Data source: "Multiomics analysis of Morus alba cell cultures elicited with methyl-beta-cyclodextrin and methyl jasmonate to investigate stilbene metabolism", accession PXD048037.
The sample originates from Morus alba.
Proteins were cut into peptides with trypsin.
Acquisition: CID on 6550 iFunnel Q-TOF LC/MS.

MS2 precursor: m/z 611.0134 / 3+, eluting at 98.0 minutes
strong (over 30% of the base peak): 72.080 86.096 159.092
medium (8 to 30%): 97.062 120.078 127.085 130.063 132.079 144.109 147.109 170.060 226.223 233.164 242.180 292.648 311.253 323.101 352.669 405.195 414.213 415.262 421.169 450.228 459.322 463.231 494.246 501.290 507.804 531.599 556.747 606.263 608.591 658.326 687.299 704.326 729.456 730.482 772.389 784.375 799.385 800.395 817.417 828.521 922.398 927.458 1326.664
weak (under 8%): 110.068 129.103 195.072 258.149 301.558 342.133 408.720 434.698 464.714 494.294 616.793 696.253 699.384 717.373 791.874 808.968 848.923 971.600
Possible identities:
- IFNTNNLWVNLK[Carbamyl]AIK (confidence 25%)
- IFNTNNLWVNLKAIK[Carbamyl] (confidence 10%)
Observed mass: 1830.018 Da
Ions assigned, assuming the first: 72.080 is V immonium | 86.096 is L/I immonium | 120.078 is F immonium | 159.092 is W immonium | 233.164 is a2+ | 414.213 is internal NLW | 507.804 is y8++ | 687.299 is b6-NH3+ | 704.326 is b6+ | 729.456 is y6+ | 817.417 is b7+ | 828.521 is y7+